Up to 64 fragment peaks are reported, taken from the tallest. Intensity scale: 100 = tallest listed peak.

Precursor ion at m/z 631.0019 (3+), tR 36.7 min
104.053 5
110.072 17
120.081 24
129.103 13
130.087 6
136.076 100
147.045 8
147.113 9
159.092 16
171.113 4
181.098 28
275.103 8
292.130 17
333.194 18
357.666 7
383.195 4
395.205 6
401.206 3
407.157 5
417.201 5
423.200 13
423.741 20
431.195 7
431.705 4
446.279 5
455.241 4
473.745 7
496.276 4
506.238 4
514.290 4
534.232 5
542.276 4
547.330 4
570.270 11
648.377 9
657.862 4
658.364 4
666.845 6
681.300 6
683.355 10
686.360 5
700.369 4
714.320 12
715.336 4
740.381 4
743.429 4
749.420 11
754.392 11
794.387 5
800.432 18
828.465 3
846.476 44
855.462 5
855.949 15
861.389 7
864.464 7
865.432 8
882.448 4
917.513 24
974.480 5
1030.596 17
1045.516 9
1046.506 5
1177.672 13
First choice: YQDLGHFLAPTTTLWK
Match confidence: confident, 99%
Not ruled out: none in contention
Elemental formula: C90H131N21O24; Theoretical neutral mass: 1889.9676 Da; Precursor mass error: +8.6 ppm; Share of listed intensity explained: 75%; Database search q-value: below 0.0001; Organism: Nitratidesulfovibrio vulgaris; Measured neutral mass: 1889.984 Da
Fragment assignments: 147.113 y(1), 333.194 y(2), 446.279 y(3), 547.330 y(4), 648.377 y(5), 749.420 y(6), 846.476 y(7), 423.741 y(7)^2, 917.513 y(8), 1030.596 y(9), 1177.672 y(10), 657.862 y(11)^2, 800.432 y(14)^2, 864.464 y(15)^2, 292.130 b(2), 407.157 b(3), 714.320 b(6), 357.666 b(6)^2, 861.389 b(7), 431.195 b(7)^2, 974.480 b(8), 1045.516 b(9), 129.103 y(1)-H2O, 130.087 y(1)-NH3, 828.465 y(7)-H2O, 855.462 y(15)-H2O^2, 855.949 y(15)-NH3^2, 275.103 b(2)-NH3, 171.113 internal LG, 401.206 internal PTTT, 423.200 internal DLGH, 455.241 internal LGHF, 514.290 internal PTTTL, 700.369 internal PTTTLW, 110.072 H immonium, 120.081 F immonium, 136.076 Y immonium, 159.092 W immonium, 658.364 y(11)^2+i

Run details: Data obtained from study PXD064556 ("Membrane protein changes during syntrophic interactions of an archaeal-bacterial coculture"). Species listed for the study: Nitratidesulfovibrio vulgaris str. Hildenborough and Methanococcus maripaludis S2. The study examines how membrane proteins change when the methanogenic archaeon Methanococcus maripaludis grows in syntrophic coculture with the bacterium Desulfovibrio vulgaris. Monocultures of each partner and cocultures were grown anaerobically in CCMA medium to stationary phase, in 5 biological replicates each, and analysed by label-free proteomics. Recorded for this sample: material: whole cells; medium: CCMA medium, anaerobic, 37 °C; time: stationary phase. The enzyme used for digestion was trypsin. Peptides were fragmented with HCD and the spectra were recorded on Orbitrap Exploris 480.